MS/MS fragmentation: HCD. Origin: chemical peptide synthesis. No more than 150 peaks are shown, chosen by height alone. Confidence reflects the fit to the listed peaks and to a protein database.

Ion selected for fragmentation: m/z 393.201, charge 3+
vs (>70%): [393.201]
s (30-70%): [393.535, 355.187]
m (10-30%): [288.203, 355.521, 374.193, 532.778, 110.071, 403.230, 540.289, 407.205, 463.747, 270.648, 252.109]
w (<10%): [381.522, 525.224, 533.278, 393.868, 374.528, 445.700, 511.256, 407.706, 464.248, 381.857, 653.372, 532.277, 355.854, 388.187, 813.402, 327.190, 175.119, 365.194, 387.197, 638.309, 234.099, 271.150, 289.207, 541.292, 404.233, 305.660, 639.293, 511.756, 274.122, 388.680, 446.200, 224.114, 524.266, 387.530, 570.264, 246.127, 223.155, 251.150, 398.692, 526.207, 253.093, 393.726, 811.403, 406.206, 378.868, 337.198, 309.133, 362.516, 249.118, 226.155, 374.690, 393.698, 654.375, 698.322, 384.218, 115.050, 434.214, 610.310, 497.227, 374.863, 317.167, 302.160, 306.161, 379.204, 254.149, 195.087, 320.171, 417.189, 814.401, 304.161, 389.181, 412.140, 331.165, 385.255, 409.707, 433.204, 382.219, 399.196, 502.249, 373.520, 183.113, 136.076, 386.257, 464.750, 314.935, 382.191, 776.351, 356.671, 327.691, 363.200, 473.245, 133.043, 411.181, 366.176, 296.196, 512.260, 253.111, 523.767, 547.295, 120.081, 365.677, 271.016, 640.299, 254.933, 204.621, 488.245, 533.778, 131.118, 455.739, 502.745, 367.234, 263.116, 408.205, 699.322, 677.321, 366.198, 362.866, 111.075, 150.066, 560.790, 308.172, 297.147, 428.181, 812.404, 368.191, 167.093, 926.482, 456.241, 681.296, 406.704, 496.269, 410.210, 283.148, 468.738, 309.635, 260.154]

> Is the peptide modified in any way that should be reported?
Yes. On the peptide: carbamidomethylation on C5.

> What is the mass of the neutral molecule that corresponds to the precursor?
By the relation M = (m/z − 1.00728) × 3, M is 1176.581 Da.

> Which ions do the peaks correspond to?
175.119 → y1 +R
288.203 → y2 +I
403.230 → y3 +D
540.289 → y4 +H
270.648 → y4(2+)
653.372 → y5 +L
327.190 → y5(2+)
813.402 → y6 +C(+57.02)
407.205 → y6(2+)
926.482 → y7 +I
463.747 → y7(2+)
532.277 → y8(2+) +H
355.187 → y8(3+)
560.790 → y9(2+) +G
374.193 → y9(3+)
115.050 → b2 +GG
252.109 → b3 +H
365.194 → b4 +I
525.224 → b5 +C(+57.02)
263.116 → b5(2+)
638.309 → b6 +L
388.187 → b7(2+) +H
445.700 → b8(2+) +D
398.692 → y6-NH3(2+)
523.767 → y8-NH3(2+)
234.099 → b3-H2O
224.114 → a3
337.198 → a4
497.227 → a5
610.310 → a6
387.197 → p-H2O(3+)
393.201 → p(3+)
167.093 → int(GH-CO)
195.087 → int(GH)
223.155 → int(HI-CO)
246.127 → int(IC(+57.02)-CO)
251.150 → int(HI)
253.093 → int(HD)
274.122 → int(IC(+57.02))
308.172 → int(GHI)
366.176 → int(LHD)
411.181 → int(HIC(+57.02))
524.266 → int(HIC(+57.02)L)
526.207 → int(C(+57.02)LHD)
110.071 → imm. H
133.043 → imm. C(cam)
111.075 → imm. H iso1
253.111 → b3 iso1
271.150 → y4(2+) iso1
289.207 → y2 iso1
327.691 → y5(2+) iso1
355.521 → y8(3+) iso1
355.854 → y8(3+) iso2
366.198 → b4 iso1
374.528 → y9(3+) iso1
374.863 → y9(3+) iso2
387.530 → p-H2O(3+) iso1
393.535 → p(3+) iso1
393.868 → p(3+) iso2
399.196 → y6-NH3(2+) iso1
404.233 → y3 iso1
407.706 → y6(2+) iso1
408.205 → y6(2+) iso2
446.200 → b8(2+) iso1
464.248 → y7(2+) iso1
464.750 → y7(2+) iso2
541.292 → y4 iso1
654.375 → y5 iso1
814.401 → y6 iso1

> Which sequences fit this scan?
GGHIC(+57.02)LHDIR
Probability: 99%
Runners-up: nothing close